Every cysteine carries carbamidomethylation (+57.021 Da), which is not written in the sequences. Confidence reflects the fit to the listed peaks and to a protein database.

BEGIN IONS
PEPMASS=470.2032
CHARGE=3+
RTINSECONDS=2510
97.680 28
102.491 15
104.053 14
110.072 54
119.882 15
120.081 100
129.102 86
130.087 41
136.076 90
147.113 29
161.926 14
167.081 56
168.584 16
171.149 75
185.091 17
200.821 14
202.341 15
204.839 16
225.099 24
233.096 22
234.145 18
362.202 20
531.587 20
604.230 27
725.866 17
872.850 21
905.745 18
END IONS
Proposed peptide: EMSHHFYDGASK (high)
Formula: C61H85N17O20S
Monoisotopic mass: 1407.5877 Da
Precursor error: +0.0 ppm
Bond coverage: 3 of 11
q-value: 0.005
Organism: Leishmania tarentolae
Peak labels: 104.053 imm(M), 110.072 imm(H), 120.081 imm(F), 129.102 y1-H2O, 130.087 y1-NH3, 136.076 imm(Y), 147.113 y1, 225.099 internal SH, 233.096 a2, 234.145 y2, 362.202 y4, 604.230 b5-H2O

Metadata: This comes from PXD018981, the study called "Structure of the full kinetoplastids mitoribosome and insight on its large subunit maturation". Species listed for the study: Leishmania tarentolae and Trypanosoma cruzi cruzi. Digest: trypsin. Instrument of acquisition: Q Exactive.